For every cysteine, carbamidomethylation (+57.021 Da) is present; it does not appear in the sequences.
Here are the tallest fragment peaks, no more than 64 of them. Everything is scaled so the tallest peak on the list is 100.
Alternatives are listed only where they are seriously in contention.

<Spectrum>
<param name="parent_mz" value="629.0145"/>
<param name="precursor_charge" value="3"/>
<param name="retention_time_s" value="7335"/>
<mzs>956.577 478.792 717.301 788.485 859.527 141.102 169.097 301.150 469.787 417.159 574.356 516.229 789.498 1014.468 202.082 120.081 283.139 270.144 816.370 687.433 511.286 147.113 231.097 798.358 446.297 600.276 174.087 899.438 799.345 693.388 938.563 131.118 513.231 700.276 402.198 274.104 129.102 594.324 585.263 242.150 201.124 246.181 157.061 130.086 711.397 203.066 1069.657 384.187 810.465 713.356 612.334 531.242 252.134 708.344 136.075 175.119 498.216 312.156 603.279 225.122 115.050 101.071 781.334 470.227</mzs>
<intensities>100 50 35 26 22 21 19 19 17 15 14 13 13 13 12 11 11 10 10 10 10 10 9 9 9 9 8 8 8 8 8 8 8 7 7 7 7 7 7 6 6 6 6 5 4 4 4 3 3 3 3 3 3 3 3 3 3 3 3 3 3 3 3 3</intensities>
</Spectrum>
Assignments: 147.11 -> y1, 246.18 -> y2, 446.30 -> y4, 574.36 -> y5, 687.43 -> y6, 788.49 -> y7, 859.53 -> y8, 956.58 -> y9, 478.79 -> y9²⁺, 1069.66 -> y10, 202.08 -> b2, 301.15 -> b3, 402.20 -> b4, 531.24 -> b5, 717.30 -> b7, 816.37 -> b8, 129.10 -> y1-H2O, 130.09 -> y1-NH3, 938.56 -> y9-H2O, 469.79 -> y9-H2O²⁺, 283.14 -> b3-H2O, 384.19 -> b4-H2O, 513.23 -> b5-H2O, 700.28 -> b7-NH3, 798.36 -> b8-H2O, 799.35 -> b8-NH3, 174.09 -> a2, 141.10 -> PA-CO internal, 169.10 -> PA internal, 201.12 -> VT internal, 231.10 -> TE internal, 242.15 -> IQ internal, 252.13 -> PAT-H2O internal, 270.14 -> PAT internal, 417.16 -> TEAD internal, 511.29 -> PATIQ internal, 612.33 -> PATIQT internal, 101.07 -> imm(Q)
Candidate: NSVTEADVLPATIQTVVK
Estimated confidence: 99%
Modified residues: none; Chemical formula: C82H141N21O29; Precursor mass error: +0.7 ppm; Matched intensity: 78%; Bond coverage: 14 of 17; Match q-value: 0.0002; Precursor neutral mass: 1884.022 Da; Order taken from the database: N1-S2, A6-D7, T15-V16

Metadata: Enzymatic digestion was performed using trypsin. Acquisition: HCD on Q Exactive HF.